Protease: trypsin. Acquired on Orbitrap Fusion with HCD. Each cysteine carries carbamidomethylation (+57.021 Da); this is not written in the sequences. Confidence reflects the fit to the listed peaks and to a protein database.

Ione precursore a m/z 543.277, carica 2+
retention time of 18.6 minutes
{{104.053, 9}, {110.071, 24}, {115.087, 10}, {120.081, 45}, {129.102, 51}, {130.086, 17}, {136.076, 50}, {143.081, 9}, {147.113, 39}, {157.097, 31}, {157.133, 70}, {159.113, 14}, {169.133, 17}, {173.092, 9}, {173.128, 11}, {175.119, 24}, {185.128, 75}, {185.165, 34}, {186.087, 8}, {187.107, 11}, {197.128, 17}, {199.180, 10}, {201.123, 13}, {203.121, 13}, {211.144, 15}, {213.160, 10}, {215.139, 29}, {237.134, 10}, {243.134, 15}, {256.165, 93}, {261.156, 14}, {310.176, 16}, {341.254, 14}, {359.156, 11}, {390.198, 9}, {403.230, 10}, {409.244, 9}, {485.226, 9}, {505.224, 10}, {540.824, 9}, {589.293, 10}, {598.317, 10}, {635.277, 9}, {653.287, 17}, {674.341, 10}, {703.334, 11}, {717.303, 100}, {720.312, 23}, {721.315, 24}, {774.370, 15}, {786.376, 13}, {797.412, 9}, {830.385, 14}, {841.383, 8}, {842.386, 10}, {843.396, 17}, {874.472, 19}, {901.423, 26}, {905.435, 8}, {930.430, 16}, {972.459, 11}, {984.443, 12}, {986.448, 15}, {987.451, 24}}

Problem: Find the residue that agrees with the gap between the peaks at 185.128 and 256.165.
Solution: Peak-to-peak difference 71.037; matches alanine (A), residue mass 71.037.

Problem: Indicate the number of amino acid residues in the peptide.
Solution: Residue count: 11.

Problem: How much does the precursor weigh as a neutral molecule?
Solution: Subtract 1.00728 from the m/z and multiply the result by 2: 1084.539 Da.

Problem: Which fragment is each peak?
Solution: 147.11 y1 +K, 261.16 y3 +GG, 390.20 y4 +E, 505.22 y5 +D, 717.30 y7 +PD, 359.16 y7^2, 830.39 y8 +L, 901.42 y9 +A, 972.46 y10 +A, 185.13 b2 +LA, 256.17 b3 +A, 129.10 y1-H2O, 130.09 y1-NH3, 187.11 y2-NH3, 157.13 a2

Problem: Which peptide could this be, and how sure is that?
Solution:
* LAALPDDEGGK [0.99]

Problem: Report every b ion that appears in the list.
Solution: b2 and b3.